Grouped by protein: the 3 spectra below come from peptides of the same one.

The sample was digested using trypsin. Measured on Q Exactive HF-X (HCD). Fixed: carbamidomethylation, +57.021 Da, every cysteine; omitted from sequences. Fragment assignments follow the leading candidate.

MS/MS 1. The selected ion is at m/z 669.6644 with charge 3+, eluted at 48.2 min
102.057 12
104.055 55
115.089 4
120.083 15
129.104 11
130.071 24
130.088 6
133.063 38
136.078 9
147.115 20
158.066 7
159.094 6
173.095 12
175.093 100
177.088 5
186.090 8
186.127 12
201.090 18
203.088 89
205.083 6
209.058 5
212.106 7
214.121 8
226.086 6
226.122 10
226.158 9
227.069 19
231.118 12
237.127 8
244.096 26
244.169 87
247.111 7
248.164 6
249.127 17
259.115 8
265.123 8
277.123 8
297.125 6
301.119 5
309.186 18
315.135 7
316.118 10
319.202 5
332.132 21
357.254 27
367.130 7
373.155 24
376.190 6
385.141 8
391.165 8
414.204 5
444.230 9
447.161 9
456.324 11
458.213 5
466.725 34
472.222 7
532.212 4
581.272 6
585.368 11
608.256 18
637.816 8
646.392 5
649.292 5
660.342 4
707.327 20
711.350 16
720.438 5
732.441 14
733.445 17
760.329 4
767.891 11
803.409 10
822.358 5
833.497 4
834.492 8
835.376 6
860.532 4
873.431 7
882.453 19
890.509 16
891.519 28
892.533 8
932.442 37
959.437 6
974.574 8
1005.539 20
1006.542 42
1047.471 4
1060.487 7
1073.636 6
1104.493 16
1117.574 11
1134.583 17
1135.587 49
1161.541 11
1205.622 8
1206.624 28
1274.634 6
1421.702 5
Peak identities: 147.115 [y1 +K], 248.164 [y2 +T], 319.202 [y3 +A], 959.437 [y8], 1060.487 [y9 +T], 1161.541 [y10 +T], 581.272 [y10(2+)], 1274.634 [y11 +L], 637.816 [y11(2+)], 1421.702 [y12 +F], 711.350 [y12(2+)], 767.891 [y13(2+) +I], 803.409 [y14(2+) +A], 882.453 [y16(2+) +GT], 244.096 [b2 +DQ], 301.119 [b3 +G], 129.104 [y1-18], 130.088 [y1-17], 226.086 [b2-18], 227.069 [b2-17], 385.141 [b4-17], 102.057 [immonium E], 104.055 [immonium M], 120.083 [immonium F]
Shortlist:
#1 DQGTAIFLTTHNMEEATK (0.99)

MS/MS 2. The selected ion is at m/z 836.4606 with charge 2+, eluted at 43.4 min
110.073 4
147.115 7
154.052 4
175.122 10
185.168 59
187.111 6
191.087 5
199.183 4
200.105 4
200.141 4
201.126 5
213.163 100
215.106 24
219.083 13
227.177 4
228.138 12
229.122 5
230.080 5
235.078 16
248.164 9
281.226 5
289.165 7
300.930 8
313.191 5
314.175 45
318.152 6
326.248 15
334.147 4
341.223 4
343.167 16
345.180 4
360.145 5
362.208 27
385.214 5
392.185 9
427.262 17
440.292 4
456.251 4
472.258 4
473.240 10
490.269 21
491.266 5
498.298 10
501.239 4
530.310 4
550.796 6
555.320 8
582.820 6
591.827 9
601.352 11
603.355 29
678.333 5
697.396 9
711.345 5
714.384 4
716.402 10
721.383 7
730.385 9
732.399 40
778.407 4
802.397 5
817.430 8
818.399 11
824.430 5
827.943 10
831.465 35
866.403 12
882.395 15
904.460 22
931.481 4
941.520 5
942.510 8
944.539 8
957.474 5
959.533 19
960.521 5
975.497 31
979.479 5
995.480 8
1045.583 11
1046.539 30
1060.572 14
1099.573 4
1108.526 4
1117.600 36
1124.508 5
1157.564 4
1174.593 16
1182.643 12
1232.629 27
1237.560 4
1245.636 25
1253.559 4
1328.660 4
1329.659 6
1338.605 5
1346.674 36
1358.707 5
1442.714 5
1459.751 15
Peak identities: 147.115 [y1 +K], 248.164 [y2 +T], 362.208 [y3 +N], 490.269 [y4 +Q], 603.355 [y5 +L], 732.399 [y6 +E], 831.465 [y7 +V], 959.533 [y8 +Q], 1060.572 [y9 +T], 1117.600 [y10 +G], 1232.629 [y11 +D], 1346.674 [y12 +N], 1459.751 [y13 +L], 730.385 [y13(2+)], 213.163 [b2 +VL], 326.248 [b3 +L], 440.292 [b4 +N], 555.320 [b5 +D], 1182.643 [b11], 345.180 [y3-17], 472.258 [y4-18], 473.240 [y4-17], 714.384 [y6-18], 941.520 [y8-18], 942.510 [y8-17], 550.796 [y10-17(2+)], 1328.660 [y12-18], 721.383 [y13-18(2+)], 778.407 [y14-17(2+)], 824.430 [b8-17], 185.168 [a2], 827.943 [p-17(2+)], 199.183 [int(LL-28)], 200.141 [int(LN-28)], 201.126 [int(VE-28)], 227.177 [int(LL)], 228.138 [int(LN)], 229.122 [int(VE)], 230.080 [int(ND)], 341.223 [int(LLN)], 343.167 [int(LND)], 456.251 [int(LLND)]
Shortlist:
#1 VLLNDGTQVELQNTK (0.99)
Looks chimeric with: DVVIAQAASTDAQINR, charge 2, m/z 836.45; its peaks: 175.122 [y1], 215.106 [b2], 289.165 [y2], 314.175 [b3], 427.262 [b4], 498.298 [b5], 530.310 [y4], 601.352 [y5], 697.396 [b7], 817.430 [y7], 904.460 [y8], 975.497 [y9], 1046.539 [y10], 1174.593 [y11], 1245.636 [y12]

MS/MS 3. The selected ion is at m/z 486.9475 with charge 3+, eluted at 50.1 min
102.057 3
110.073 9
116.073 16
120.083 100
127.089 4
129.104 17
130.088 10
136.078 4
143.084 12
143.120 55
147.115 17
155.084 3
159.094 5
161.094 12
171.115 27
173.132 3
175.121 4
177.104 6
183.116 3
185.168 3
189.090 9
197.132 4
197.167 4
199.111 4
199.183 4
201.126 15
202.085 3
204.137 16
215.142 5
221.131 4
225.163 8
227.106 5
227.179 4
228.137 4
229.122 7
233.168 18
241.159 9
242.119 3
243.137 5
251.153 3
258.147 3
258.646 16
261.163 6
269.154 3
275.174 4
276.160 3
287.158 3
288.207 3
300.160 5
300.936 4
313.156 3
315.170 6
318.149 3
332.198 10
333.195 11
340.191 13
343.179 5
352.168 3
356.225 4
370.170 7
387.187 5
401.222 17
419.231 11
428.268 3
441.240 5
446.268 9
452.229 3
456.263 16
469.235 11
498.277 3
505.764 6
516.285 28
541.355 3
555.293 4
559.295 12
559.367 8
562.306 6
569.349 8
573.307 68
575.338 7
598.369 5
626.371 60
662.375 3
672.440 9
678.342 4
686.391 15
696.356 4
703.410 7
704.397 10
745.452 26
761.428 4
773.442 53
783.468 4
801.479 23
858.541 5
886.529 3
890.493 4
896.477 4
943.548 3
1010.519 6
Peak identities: 147.115 [y1 +K], 204.137 [y2 +G], 275.174 [y3 +A], 332.198 [y4 +G], 419.231 [y5 +S], 516.285 [y6 +P], 258.646 [y6(2+)], 573.307 [y7 +G], 287.158 [y7(2+)], 686.391 [y8 +L], 890.493 [y10 +GF], 343.179 [b3 +RGE], 456.263 [b4 +I], 569.349 [b5 +L], 626.371 [b6 +G], 773.442 [b7 +F], 886.529 [b8 +L], 943.548 [b9 +G], 129.104 [y1-18], 130.088 [y1-17], 258.147 [y3-17], 315.170 [y4-17], 401.222 [y5-18], 498.277 [y6-18], 555.293 [y7-18], 428.268 [a4], 541.355 [a5], 127.089 [int(GP-28)], 143.120 [int(LG-28)], 155.084 [int(GP)], 171.115 [int(LG)], 199.183 [int(IL-28)], 215.142 [int(EI-28)], 227.179 [int(IL)], 233.168 [int(FL-28)], 242.119 [int(GPS)], 243.137 [int(EI)], 261.163 [int(FL)], 300.160 [int(GEI)], 313.156 [int(PSGA)], 356.225 [int(EIL)], 102.057 [immonium E], 120.083 [immonium F]
Shortlist:
#1 RGEILGFLGPSGAGK (0.99)
Looks chimeric with: STFLNSLHPEWK, charge 3, m/z 486.92; its peaks: 189.090 [b2], 333.195 [y2], 559.295 [y4], 696.356 [y5], 896.477 [y7], 1010.519 [y8]

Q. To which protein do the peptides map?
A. ABC transporter ATP-binding protein (BTBSAS_90116, A0A1D2LPR8, Brochothrix thermosphacta).

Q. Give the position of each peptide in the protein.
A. RGEILGFLGPSGAGK (31-45), DQGTAIFLTTHNMEEATK (181-198), VLLNDGTQVELQNTK (232-246).

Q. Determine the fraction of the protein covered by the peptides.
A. Coverage by residue: 48 of 284 (17%).